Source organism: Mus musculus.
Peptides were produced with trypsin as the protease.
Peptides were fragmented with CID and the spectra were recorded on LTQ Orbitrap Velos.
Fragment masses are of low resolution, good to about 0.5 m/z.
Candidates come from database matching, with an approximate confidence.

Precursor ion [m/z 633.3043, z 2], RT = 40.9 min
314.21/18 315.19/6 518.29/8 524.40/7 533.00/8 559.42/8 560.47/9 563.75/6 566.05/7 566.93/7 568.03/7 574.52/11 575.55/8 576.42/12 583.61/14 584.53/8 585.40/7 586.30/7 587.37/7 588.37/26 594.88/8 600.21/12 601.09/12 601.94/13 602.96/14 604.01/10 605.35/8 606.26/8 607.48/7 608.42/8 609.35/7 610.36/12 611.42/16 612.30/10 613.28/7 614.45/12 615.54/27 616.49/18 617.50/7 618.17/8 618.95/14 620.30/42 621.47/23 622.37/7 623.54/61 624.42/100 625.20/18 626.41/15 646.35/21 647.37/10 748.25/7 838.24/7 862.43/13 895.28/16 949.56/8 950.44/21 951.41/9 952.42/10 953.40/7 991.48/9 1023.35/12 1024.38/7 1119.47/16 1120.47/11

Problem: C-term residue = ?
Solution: Glutamine [Q].

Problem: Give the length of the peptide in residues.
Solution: 10 residues in total.

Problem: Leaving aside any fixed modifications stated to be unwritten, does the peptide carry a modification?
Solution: Modifications to report: none.

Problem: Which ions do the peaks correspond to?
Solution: 533.00 [y4], 620.30 [y5], 748.25 [y6], 895.28 [y7], 1023.35 [y8], 518.29 [b4], 646.35 [b5], 862.43 [b7], 991.48 [b8], 1119.47 [b9], 560.47 [b9(2+)], 624.42 [precursor-H2O(2+)], 621.47 [y5+i], 647.37 [b5+i], 1024.38 [y8+i], 1120.47 [b9+i]

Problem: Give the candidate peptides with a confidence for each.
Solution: IEKFQSEEQQ (0.99)